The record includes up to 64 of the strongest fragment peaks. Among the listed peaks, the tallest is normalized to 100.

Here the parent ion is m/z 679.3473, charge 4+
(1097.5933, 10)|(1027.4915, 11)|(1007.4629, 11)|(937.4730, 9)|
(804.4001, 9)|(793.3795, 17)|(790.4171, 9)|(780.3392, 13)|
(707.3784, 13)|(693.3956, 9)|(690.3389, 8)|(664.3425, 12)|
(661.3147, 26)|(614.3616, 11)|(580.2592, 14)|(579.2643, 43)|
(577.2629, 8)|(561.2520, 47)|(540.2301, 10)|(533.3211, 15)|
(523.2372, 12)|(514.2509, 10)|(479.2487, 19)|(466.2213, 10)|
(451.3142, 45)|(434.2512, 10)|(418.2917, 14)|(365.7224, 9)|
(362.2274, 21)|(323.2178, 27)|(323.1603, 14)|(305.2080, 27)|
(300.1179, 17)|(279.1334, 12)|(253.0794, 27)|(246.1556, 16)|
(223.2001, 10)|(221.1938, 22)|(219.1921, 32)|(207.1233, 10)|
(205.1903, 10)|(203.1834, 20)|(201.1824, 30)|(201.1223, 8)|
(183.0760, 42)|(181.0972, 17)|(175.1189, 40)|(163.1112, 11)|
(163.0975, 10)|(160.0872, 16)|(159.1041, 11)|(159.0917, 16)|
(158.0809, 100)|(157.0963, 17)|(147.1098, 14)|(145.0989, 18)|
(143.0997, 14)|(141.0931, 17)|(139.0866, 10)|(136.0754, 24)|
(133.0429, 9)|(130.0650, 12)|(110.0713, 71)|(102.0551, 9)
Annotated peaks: 175.1189 (y1 +R) | 246.1556 (y2 +A) | 577.2629 (y5 +SDE) | 690.3389 (y6 +L) | 418.2917 (b1 +(+304.21)-I) | 533.3211 (b2 +D) | 614.3616 (b5++ +FDK(+304.21)) | 102.0551 (immonium E) | 110.0713 (immonium H) | 159.0917 (immonium W)
Candidate sequences: {"(+304.21)-IDFDK(+304.21)WTHEEDLSDEAR": "probable, 90%"}
Cleavages seen: 7 of 16; Protein match: Very-long-chain (3R)-3-hydroxyacyl-CoA dehydratase (C7M84_023929, A0A3R7PUF3); Position in protein: 107-123; Precursor neutral mass: 2713.360 Da

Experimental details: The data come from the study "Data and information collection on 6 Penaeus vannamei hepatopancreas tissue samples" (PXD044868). Taxon: Penaeus vannamei. The sample: material: hepatopancreas; treatment: white spot syndrome virus infection; time: 12 h post infection. Cleavage enzyme: trypsin. The instrument was Q Exactive HF.